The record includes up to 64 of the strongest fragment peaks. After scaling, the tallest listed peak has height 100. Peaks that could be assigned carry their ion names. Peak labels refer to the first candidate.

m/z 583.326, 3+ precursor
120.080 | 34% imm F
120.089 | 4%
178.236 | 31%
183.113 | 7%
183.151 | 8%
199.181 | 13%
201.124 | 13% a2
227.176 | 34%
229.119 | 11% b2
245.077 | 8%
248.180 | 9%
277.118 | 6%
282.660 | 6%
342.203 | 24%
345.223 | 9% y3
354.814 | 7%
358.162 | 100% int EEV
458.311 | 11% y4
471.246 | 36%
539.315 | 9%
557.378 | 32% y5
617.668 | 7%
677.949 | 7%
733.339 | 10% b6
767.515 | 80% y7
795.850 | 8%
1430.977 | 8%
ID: EVFEEVFTPLVLGIR - 90%
Mods: none
Monoisotopic mass: 1746.9556 Da
Explained intensity: 56%
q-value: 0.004
From protein: Ubiquitin conjugation factor E4 B (LOC113507644, A0A7E5X0Y2)
Neutral mass: 1746.956 Da
Order not fixed by the main ion series: E1-V2, F3-V6, F7-T8, P9-L10, G13-R15

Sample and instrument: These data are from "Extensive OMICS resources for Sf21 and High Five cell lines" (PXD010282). The study covers Spodoptera frugiperda and Trichoplusia ni. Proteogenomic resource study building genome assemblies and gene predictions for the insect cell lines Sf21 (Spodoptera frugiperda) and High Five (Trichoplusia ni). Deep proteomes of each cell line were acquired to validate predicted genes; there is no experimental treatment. Sample conditions: strain: High Five; material: cells; extract: tryptic peptides, high pH reversed-phase prefractionated; method: MaxQuant Andromeda peak list, HCD FTMS. Proteins were cut into peptides with trypsin. Fragment m/z values are singly charged equivalents where a charge could be assigned, and as recorded otherwise.